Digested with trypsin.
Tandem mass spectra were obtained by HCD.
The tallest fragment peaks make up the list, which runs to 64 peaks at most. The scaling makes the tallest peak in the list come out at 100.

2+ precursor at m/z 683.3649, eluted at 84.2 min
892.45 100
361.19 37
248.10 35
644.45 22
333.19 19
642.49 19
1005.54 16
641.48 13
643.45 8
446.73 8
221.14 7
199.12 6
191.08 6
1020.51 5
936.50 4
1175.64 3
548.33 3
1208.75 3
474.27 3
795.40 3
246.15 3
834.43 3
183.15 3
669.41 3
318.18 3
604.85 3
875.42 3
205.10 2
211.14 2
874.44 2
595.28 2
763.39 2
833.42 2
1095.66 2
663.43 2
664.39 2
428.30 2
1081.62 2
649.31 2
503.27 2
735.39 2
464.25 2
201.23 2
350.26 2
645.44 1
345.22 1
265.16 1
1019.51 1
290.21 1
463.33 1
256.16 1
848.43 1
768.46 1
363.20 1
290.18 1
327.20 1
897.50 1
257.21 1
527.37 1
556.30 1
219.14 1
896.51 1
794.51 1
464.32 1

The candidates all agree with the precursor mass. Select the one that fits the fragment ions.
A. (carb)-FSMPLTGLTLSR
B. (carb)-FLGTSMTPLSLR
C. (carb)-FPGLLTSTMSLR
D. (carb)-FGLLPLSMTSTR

D - (carb)-FGLLPLSMTSTR.

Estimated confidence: confident, 99%
Peaks accounted for:
* 363.20 = y3
* 464.25 = y4
* 595.28 = y5
* 795.40 = y7
* 892.45 = y8
* 446.73 = y8²⁺
* 1005.54 = y9
* 1175.64 = y11
* 191.08 = b1
* 248.10 = b2
* 361.19 = b3
* 474.27 = b4
* 874.44 = y8-H2O
* 875.42 = y8-NH3
* 333.19 = a3
* 183.15 = int. LP-CO
* 211.14 = int. LP